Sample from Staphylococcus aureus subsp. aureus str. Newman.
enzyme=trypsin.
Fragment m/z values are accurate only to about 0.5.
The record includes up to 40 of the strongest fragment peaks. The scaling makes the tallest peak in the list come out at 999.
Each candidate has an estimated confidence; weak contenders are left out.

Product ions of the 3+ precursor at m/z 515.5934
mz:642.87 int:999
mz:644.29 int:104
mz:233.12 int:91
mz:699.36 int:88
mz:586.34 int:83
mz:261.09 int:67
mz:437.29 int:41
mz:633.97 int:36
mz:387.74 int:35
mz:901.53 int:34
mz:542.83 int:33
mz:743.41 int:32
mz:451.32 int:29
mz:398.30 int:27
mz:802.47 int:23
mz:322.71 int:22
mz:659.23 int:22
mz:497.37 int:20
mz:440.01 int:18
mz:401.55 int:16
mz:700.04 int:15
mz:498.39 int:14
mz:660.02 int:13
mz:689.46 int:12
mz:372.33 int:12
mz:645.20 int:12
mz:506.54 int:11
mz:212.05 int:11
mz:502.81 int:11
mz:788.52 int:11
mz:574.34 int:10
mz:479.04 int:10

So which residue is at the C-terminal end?
Lysine, symbol K.

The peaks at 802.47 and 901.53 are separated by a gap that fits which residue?
Difference 99.06, in line with valine (V) (residue mass 99.07).

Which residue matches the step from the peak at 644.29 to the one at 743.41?
For a gap of 99.12, the match is valine (V), with residue mass 99.07.

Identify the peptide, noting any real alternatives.
FLLSHGFVMDGEGK[+8.0142]
ID confidence: high, 99%

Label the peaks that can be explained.
233.12 [a2], 261.09 [b2], 322.71 [y6^2], 398.30 [y4], 451.32 [b8^2], 542.83 [y10^2], 586.34 [y11^2], 633.97 [y12-18^2], 642.87 [y12^2], 644.29 [y6], 645.20 [y6+i], 699.36 [y13^2], 743.41 [y7], 802.47 [b7], 901.53 [b8]

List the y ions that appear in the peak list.
y4, y6, y7, y10, y11, y12 and y13.